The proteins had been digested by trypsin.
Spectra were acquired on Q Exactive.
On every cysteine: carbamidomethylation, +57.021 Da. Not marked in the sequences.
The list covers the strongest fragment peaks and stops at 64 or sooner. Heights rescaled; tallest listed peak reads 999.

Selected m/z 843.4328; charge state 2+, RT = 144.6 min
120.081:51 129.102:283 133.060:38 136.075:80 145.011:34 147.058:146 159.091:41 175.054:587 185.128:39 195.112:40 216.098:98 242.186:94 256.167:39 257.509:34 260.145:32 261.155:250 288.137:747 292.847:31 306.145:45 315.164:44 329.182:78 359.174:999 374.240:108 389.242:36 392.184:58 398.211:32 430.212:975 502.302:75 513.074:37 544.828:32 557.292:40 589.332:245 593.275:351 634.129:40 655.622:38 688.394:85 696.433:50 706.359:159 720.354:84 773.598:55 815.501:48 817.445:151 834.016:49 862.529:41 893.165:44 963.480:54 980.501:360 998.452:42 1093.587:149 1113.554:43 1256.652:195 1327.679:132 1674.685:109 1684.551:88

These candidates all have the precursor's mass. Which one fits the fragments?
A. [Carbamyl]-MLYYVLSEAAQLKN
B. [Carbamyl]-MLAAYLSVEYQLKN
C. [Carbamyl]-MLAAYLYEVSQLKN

Result: C, [Carbamyl]-MLAAYLYEVSQLKN. Matching b and y ions: 6 for A, 14 for B and 18 for C.

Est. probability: 90%
Annotated peaks:
| m/z | ion |
|---|---|
| 133.060 | y1 |
| 261.155 | y2 |
| 374.240 | y3 |
| 502.302 | y4 |
| 589.332 | y5 |
| 688.394 | y6 |
| 817.445 | y7 |
| 980.501 | y8 |
| 1093.587 | y9 |
| 1256.652 | y10 |
| 1327.679 | y11 |
| 175.054 | b1 |
| 288.137 | b2 |
| 359.174 | b3 |
| 430.212 | b4 |
| 593.275 | b5 |
| 706.359 | b6 |
| 998.452 | b8 |
| 963.480 | y8-NH3 |
| 147.058 | a1 |
| 260.145 | a2 |
| 185.128 | internal LA |
| 216.098 | internal SQ |
| 242.186 | internal LK |
| 256.167 | internal LAA |
| 306.145 | internal AAY |
| 315.164 | internal VSQ |
| 329.182 | internal SQL |
| 392.184 | internal YEV |
| 136.075 | Imm-Y |